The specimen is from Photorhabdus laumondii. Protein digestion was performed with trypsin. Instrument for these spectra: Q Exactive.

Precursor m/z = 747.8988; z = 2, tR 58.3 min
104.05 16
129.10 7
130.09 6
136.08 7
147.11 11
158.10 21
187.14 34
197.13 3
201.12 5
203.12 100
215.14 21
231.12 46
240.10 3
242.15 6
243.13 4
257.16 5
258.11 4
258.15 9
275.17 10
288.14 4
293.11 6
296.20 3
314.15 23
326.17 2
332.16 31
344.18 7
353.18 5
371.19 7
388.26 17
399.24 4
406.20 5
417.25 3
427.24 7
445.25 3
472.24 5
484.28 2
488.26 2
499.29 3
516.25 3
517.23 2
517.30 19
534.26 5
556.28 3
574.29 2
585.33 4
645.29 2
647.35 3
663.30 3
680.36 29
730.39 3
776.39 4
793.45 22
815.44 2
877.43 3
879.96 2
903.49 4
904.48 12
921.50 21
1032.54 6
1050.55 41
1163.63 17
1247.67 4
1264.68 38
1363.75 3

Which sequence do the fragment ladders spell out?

A neutral mass of 1493.783 Da follows from the precursor at m/z 747.8988 with charge 2+.

y ladder from the C-terminus, baseline water + proton = 19.018:
y1 147.11: +128.09 = K
y2 275.17: +128.06 = Q
y3 388.26: +113.09 = L/I
y4 517.30: +129.04 = E
y5 680.36: +163.06 = Y
y6 793.45: +113.09 = L/I
y7 921.50: +128.05 = Q
y8 1050.55: +129.05 = E
y9 1163.63: +113.08 = L/I
y10 1264.68: +101.05 = T
y11 1363.75: +99.07 = V
The whole peptide (MH+) lies 131.04 above the last y ion, matching M

b ladder (N-terminus first), start = proton (1.007):
b2 231.12: +230.11 = a gap that could be M + V
b3 332.16: +101.04 = T
b4 445.25: +113.09 = L/I
b5 574.29: +129.04 = E
b7 815.44: +241.15 = a gap that could be L/I + Q

MVTLEQLYELQK is the matched peptide, and its calculated mass is 1493.780 Da. The ladders do not distinguish L from I.

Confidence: 99%
Annotated peaks:
mz,ion
203.12,a2
231.12,b2
1050.55,y8
1264.68,y10
187.14,int. TL-CO
332.16,b3
680.36,y5
314.15,b3-H2O
793.45,y6
921.50,y7
215.14,int. TL
517.30,y4
1163.63,y9
388.26,y3
104.05,immonium M
904.48,y7-NH3
147.11,y1
275.17,y2
258.15,y2-NH3
136.08,immonium Y
427.24,b4-H2O
344.18,int. TLE
371.19,int. LEQ
129.10,y1-H2O
1032.54,y8-H2O
242.15,int. QL
293.11,int. YE
130.09,y1-NH3
534.26,int. EQLY
257.16,y2-H2O
406.20,int. LYE
201.12,int. VT
472.24,int. TLEQ
353.18,int. LEQ-H2O
258.11,int. EQ
903.49,y7-H2O
243.13,int. LE
417.25,a4
240.10,int. EQ-H2O
499.29,y4-H2O
1363.75,y11
445.25,b4
556.28,b5-H2O
197.13,int. TL-H2O
326.17,int. TLE-H2O
574.29,b5
484.28,int. LEQL
815.44,b7